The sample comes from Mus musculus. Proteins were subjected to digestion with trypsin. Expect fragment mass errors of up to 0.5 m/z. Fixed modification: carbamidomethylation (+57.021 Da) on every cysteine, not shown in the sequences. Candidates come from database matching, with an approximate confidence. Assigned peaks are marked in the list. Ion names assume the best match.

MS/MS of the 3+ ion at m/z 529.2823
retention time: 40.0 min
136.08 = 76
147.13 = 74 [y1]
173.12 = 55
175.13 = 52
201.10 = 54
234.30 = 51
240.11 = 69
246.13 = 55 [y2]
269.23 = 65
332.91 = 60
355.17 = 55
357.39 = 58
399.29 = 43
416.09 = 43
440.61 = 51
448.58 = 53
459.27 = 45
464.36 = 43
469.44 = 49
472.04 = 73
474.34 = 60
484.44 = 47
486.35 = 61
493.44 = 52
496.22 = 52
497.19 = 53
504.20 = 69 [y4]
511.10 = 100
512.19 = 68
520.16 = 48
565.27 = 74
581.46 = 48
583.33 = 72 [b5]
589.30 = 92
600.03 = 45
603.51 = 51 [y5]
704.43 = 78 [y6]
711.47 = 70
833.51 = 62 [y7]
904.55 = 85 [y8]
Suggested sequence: EKEPVVAETVEEVK (almost certain, 99%)
Mods: none
Precursor mass error: +0.3 ppm
Intensity explained: 23%
Bond coverage: 8 of 13
Species: Mus musculus
Measured neutral mass: 1584.825 Da
Stretches of unproven order: E1-V5